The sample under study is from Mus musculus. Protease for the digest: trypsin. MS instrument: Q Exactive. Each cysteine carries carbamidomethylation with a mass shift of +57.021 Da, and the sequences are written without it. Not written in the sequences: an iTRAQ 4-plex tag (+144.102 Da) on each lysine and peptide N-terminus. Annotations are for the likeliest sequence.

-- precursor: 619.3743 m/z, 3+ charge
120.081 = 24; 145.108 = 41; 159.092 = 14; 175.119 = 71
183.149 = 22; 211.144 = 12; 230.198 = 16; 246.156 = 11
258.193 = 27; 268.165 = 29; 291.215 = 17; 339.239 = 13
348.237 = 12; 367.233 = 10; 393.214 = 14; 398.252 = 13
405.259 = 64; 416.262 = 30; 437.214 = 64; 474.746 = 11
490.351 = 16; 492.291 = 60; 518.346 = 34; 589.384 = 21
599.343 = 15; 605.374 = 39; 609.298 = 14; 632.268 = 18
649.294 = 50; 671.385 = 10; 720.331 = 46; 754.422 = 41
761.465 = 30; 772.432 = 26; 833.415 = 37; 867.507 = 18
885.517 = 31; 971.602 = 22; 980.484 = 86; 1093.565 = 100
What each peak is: 291.215 = y1 +K, 348.237 = y2 +G, 405.259 = y3 +G, 492.291 = y4 +S, 605.374 = y5 +L, 761.465 = y7 +GV, 971.602 = y9 +PL, 416.262 = b3 +GLT, 671.385 = b6 +PTG, 772.432 = b7 +T, 885.517 = b8 +L, 398.252 = b3-H2O, 754.422 = b7-H2O, 867.507 = b8-H2O, 268.165 = internal PLG, 367.233 = internal PLGV, 145.108 = cleaved tag
Peptide call: GLTPTGTLPLGVLSGGK
Estimated confidence: firm
Also possible: none close
Modifications: only the fixed ones; Formula: C78[13C]6H146N20[15N]2O24; Matched intensity: 40%; Backbone bonds with an ion: 10 of 16; Protein match: Serine/threonine-protein phosphatase 2B catalytic subunit gamma isoform (Ppp3cc, P48455); Location: 418-434; Species: Mus musculus; Neutral mass: 1855.101 Da